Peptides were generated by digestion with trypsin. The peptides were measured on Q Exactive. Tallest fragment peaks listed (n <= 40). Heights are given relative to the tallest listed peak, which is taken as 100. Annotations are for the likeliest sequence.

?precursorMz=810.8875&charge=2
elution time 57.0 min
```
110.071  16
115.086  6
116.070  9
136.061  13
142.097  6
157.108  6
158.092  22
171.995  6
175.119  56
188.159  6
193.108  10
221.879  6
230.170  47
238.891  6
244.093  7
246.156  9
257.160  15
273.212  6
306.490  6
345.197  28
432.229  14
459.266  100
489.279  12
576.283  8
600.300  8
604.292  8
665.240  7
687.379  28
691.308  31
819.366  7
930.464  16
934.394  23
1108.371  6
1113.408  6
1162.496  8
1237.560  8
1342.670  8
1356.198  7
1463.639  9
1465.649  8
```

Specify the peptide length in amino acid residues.
Length: 14 residues.

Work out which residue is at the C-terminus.
Arginine, written R.

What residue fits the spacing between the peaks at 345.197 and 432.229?
The residue mass of serine (S) is 87.032, which matches the gap of 87.032.

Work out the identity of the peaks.
y5 459.266
y1 175.119
intact tag 230.170
b5 691.308
b1 345.197
y7 687.379
b7 934.394
y1-NH3 158.092
y9 930.464
y2-NH3 257.160
b2 432.229
b9 1162.496
b4 576.283
internal-DQ 244.093
b6 819.366
y1-H2O 157.108

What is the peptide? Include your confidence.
{"[+229.1629]-DSGSDQDLDGAGVR": 0.99}

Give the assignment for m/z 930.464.
The m/z 930.464 peak is y9, meaning the last 9 residues (QDLDGAGVR), charge 1+.

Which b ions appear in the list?
b1, b2, b4, b5, b6, b7 and b9.